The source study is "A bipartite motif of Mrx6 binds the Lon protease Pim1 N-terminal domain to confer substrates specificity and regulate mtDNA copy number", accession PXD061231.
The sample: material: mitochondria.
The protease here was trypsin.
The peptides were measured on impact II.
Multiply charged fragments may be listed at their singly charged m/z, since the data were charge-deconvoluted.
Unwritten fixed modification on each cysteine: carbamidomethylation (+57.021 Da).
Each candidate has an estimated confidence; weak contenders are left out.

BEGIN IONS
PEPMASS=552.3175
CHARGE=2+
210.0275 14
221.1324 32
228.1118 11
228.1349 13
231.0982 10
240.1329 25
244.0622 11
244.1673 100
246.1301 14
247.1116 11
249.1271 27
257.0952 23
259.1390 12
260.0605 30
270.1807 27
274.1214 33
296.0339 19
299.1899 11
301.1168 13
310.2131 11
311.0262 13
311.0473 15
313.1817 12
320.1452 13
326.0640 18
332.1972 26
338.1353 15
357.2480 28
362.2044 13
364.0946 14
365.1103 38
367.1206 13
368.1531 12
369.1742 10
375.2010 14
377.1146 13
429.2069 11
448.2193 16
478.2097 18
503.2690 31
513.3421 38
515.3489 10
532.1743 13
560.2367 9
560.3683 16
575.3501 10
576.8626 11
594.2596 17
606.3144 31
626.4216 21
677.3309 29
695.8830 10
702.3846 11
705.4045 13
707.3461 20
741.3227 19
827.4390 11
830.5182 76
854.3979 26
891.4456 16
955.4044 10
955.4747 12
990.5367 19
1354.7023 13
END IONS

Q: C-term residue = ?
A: That is lysine (K).

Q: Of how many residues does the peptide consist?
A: 10 amino acid residues.

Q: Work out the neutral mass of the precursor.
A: 1102.620 Da, where the mass equals 2 times (m/z − 1.00728).

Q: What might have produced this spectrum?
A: LCGFLGVLPK (0.99)

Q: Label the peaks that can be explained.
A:
y2 244.1673
y8 830.5182
y5 513.3421
b2 274.1214
y3 357.2480
internal-LGV 270.1807
y6 626.4216
y9 990.5367
b4 478.2097
a2 246.1301
internal-GFLG 375.2010
internal-VLP 310.2131

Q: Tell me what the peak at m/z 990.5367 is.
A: It is y9 at m/z 990.5367: the last 9 residues (CGFLGVLPK), charge 1+.